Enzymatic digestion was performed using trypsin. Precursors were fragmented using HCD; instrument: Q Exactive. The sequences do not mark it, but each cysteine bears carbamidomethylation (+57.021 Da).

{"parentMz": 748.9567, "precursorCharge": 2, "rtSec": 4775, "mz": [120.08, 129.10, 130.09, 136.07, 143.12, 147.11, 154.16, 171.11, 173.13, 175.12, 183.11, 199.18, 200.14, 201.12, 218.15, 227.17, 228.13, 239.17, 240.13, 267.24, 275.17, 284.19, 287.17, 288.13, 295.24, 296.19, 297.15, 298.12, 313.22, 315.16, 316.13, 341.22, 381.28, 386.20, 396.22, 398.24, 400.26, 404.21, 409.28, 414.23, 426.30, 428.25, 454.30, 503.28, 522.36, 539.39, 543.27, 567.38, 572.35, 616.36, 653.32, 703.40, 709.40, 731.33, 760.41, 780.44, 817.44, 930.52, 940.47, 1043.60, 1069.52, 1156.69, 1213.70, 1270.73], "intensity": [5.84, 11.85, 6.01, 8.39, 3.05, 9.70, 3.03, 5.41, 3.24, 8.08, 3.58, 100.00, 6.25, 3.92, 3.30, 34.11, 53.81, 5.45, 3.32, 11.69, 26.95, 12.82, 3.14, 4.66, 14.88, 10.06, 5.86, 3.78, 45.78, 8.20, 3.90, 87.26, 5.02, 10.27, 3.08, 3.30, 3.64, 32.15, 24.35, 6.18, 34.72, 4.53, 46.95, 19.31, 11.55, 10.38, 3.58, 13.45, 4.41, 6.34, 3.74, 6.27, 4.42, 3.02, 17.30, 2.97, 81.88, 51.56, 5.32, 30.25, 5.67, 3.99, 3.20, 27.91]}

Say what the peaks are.
y1 = 147.11, y2 = 218.15, y3 = 275.17, y4 = 404.21, y5 = 503.28, y6 = 616.36, y7 = 703.40, y8 = 760.41, y9 = 817.44, y10 = 930.52, y11 = 1043.60, y12 = 1156.69, y13 = 1213.70, y14 = 1270.73, b2 = 227.17, b3 = 284.19, b4 = 341.22, b5 = 454.30, b6 = 567.38, y1-H2O = 129.10, y1-NH3 = 130.09, y2-H2O = 200.14, y2-NH3 = 201.12, y4-H2O = 386.20, a2 = 199.18, a4 = 313.22, a5 = 426.30, a6 = 539.39, internal IG-CO = 143.12, internal IG = 171.11, internal IGG = 228.13, internal LGGS = 315.16

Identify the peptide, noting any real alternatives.
IIGGLLLGGSLVEGAK - 99%

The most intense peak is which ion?
m/z 199.18: a2, the first 2 residues (II), charge 1+, minus CO.

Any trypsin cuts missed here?
No missed cleavages.